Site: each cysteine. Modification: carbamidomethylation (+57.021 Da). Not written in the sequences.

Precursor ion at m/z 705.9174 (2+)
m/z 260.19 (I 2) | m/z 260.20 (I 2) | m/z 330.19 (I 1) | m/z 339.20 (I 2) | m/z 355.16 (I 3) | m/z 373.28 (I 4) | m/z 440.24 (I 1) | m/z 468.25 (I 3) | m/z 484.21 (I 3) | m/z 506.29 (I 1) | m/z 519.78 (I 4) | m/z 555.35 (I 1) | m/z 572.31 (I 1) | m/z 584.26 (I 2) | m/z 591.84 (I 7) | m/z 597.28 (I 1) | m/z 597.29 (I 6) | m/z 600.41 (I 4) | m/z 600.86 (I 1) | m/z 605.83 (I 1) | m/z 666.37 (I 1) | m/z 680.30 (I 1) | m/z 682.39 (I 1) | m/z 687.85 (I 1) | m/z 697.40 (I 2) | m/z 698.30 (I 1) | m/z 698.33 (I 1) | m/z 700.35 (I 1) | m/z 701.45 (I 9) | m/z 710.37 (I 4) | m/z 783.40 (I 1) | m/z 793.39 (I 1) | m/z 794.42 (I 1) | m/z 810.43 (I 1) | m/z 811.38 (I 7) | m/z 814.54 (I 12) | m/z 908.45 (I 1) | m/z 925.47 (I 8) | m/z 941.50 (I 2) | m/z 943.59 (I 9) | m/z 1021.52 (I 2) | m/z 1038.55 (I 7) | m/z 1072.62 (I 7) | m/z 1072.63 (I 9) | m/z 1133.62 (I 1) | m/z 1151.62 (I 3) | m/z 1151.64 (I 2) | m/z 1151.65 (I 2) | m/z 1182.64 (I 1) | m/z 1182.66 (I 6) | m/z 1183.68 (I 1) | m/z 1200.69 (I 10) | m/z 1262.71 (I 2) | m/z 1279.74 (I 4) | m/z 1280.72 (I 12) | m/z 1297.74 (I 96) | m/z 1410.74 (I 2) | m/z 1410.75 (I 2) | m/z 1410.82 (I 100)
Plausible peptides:
#1 LPQEELTNIILK [99%]
Molecular formula: C64H111N15O20; Precursor mass error: +5.1 ppm; Bonds covered: 10 of 11; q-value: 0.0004; Taxon: Chryseobacterium nematophagum; Neutral mass: 1409.820 Da
Fragment annotation:
| m/z | ion |
|---|---|
| 260.20 | y2 |
| 373.28 | y3 |
| 600.41 | y5 |
| 701.45 | y6 |
| 814.54 | y7 |
| 943.59 | y8 |
| 1072.62 | y9 |
| 1200.69 | y10 |
| 600.86 | y10++ |
| 1297.74 | y11 |
| 339.20 | b3 |
| 468.25 | b4 |
| 597.29 | b5 |
| 710.37 | b6 |
| 925.47 | b8 |
| 1038.55 | b9 |
| 1151.64 | b10 |
| 1182.66 | y10-H2O |
| 1183.68 | y10-NH3 |
| 591.84 | y10-H2O++ |
| 1279.74 | y11-H2O |
| 1280.72 | y11-NH3 |
| 908.45 | b8-NH3 |
| 1021.52 | b9-NH3 |
| 1133.62 | b10-H2O |
| 697.40 | parent-NH3++ |
| 1410.82 | parent |
| 484.21 | internal PQEE |
| 698.33 | internal PQEELT |

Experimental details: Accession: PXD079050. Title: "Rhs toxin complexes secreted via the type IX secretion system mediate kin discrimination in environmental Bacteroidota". Organism of origin: Chryseobacterium nematophagum. Experimental condition: material: culture supernatant (secreted proteins); genotype: wild type; time: overnight culture; extract: TCA precipitation. The digestion used trypsin. MS used: timsTOF HT.